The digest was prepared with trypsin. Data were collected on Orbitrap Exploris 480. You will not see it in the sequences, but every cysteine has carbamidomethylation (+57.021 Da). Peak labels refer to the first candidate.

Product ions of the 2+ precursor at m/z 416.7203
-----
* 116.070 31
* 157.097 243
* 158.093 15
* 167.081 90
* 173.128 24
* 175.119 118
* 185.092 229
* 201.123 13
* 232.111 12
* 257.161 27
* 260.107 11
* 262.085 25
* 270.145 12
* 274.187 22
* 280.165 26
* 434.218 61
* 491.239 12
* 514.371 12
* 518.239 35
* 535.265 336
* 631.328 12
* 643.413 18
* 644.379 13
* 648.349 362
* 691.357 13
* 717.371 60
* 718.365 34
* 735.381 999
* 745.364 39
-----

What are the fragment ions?
175.119,y1
274.187,y2
434.218,y3
535.265,y4
648.349,y5
735.381,y6
185.092,b2
158.093,y1-NH3
257.161,y2-NH3
518.239,y4-NH3
631.328,y5-NH3
717.371,y6-H2O
167.081,b2-H2O
280.165,b3-H2O
157.097,a2
173.128,SI-CO internal
201.123,SI internal
232.111,CV-CO internal
260.107,CV internal
262.085,TC internal

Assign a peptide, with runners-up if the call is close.
PSITCVR
Estimated confidence: very strong

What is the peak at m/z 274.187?
m/z 274.187 is labelled y2, which refers to the last 2 residues (VR), charge 1+.

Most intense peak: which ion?
Assignment for m/z 735.381: y6, i.e. the last 6 residues (SITCVR), charge 1+.

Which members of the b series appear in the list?
b2.